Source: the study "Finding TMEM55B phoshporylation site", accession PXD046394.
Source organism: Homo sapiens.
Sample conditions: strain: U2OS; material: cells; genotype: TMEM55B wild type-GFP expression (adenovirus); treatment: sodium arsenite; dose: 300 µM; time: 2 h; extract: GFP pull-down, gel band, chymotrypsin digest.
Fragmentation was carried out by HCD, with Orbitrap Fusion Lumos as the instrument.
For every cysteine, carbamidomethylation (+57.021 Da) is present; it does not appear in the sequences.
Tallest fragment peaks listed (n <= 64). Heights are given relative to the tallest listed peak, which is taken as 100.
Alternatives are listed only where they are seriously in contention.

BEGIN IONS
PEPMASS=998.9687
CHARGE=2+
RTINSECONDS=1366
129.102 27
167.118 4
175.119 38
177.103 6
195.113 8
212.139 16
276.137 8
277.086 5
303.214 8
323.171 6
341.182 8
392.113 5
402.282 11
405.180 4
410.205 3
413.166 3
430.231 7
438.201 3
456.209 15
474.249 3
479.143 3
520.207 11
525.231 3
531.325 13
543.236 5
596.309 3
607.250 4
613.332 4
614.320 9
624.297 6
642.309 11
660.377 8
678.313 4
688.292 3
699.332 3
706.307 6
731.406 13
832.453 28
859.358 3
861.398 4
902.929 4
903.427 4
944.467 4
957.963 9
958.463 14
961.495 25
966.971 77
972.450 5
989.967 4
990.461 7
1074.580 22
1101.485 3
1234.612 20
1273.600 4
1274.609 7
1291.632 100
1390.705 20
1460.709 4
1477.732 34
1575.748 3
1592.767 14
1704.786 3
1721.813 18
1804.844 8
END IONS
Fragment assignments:
mz,ion
175.12,y1+
303.21,y2+
402.28,y3+
531.33,y4+
731.41,y6+
832.45,y7+
961.50,y8+
1074.58,y9+
1234.61,y10+
1291.63,y11+
1390.71,y12+
1477.73,y13+
1592.77,y14+
1721.81,y15+
861.40,y15++
276.14,b2+
405.18,b3+
520.21,b4+
706.31,b6+
944.47,y8-NH3+
1274.61,y11-NH3+
1460.71,y13-NH3+
1704.79,y15-NH3+
1804.84,y16-CH4SO+
212.14,b2-CH4SO+
341.18,b3-CH4SO+
456.21,b4-CH4SO+
642.31,b6-CH4SO+
688.29,b6-H2O+
699.33,b7-CH4SO+
859.36,b8-CH4SO+
972.45,b9-CH4SO+
1101.49,b10-CH4SO+
678.31,a6+
966.97,prec-CH4SO++
989.97,prec-H2O++
990.46,prec-NH3++
277.09,int(M(ox)E)
392.11,int(M(ox)ED)
479.14,int(M(ox)EDS)
Proposed peptide: KM(ox)EDSVGCLETAEEVKR
Probability correct: 99%
Close rivals: n/a
Calculated mass: 1995.9241 Da
Precursor error: -0.6 ppm
Explained intensity: 80%
Cleavages seen: 14 of 16
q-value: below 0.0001
Precursor neutral mass: 1995.923 Da